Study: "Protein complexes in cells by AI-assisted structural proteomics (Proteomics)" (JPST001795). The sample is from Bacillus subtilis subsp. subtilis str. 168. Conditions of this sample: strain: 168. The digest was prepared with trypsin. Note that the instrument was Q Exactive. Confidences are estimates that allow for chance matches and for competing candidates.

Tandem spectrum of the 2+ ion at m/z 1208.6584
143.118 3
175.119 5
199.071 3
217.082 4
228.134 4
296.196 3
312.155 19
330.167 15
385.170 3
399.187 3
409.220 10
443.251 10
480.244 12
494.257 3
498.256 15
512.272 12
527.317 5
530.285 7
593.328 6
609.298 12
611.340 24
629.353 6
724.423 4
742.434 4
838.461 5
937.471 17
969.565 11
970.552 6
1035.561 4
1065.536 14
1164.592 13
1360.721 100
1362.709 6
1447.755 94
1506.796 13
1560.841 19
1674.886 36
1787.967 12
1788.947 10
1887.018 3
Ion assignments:
- y(1), 175.119
- y(3), 409.220
- y(5), 609.298
- y(9), 937.471
- y(10), 1065.536
- y(11), 1164.592
- y(13), 1360.721
- y(14), 1447.755
- y(15), 1560.841
- y(16), 1674.886
- y(17), 1787.967
- y(18), 1887.018
- b(2), 217.082
- b(3), 330.167
- b(4), 443.251
- b(5), 530.285
- b(6), 629.353
- b(7), 742.434
- b(9), 969.565
- y(20)-NH3^2, 1035.561
- b(2)-H2O, 199.071
- b(3)-H2O, 312.155
- b(5)-H2O, 512.272
- b(6)-H2O, 611.340
- b(7)-H2O, 724.423
- b(8)-H2O, 838.461
- int(LN), 228.134
- int(PVV), 296.196
Candidate: DTLLSVLNLSPVVQGGTIAESFR, probability 99%
Share of listed intensity explained: 85%
Bonds covered: 15 of 22
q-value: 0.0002
Species: Bacillus subtilis